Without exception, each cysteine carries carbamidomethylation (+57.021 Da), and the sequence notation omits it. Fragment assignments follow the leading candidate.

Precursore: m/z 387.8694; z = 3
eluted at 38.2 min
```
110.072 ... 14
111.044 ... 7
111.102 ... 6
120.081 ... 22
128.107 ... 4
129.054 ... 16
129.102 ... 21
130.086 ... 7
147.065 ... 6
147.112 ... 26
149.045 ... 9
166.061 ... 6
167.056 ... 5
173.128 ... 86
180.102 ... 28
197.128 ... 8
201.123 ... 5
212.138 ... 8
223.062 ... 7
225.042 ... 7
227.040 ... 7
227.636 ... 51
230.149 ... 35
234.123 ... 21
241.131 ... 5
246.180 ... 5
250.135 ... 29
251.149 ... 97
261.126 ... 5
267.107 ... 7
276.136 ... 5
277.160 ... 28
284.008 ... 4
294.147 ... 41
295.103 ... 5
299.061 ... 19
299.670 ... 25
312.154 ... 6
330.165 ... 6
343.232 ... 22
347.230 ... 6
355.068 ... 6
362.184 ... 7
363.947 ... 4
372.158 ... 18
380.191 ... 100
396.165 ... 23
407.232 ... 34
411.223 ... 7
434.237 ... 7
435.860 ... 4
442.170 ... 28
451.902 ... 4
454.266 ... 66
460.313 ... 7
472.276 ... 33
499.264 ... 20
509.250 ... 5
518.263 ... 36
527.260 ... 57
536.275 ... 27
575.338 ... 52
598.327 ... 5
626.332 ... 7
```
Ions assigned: 147.112 [y_1 +K] | 294.147 [y_2 +M[Oxidation]] | 407.232 [y_3 +I] | 536.275 [y_4 +E] | 251.149 [b_2 +LH] | 380.191 [b_3 +E] | 527.260 [b_4 +F] | 626.332 [b_5 +V] | 129.102 [y_1-18] | 130.086 [y_1-17] | 230.149 [y_2-64] | 276.136 [y_2-18] | 343.232 [y_3-64] | 472.276 [y_4-64] | 518.263 [y_4-18] | 362.184 [b_3-18] | 509.250 [b_4-18] | 499.264 [a_4] | 110.072 [imm. H] | 120.081 [imm. F]
Interpretation: LHEFVEIM[Oxidation]K
ID confidence: 99%
Other possibilities: none
Mods: oxidation on M8
Intensity explained: 48%
Bonds covered: 7 of 8
Protein's organism: Homo sapiens

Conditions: Origin (species): Homo sapiens. Protease: trypsin. Precursor fragmentation: HCD.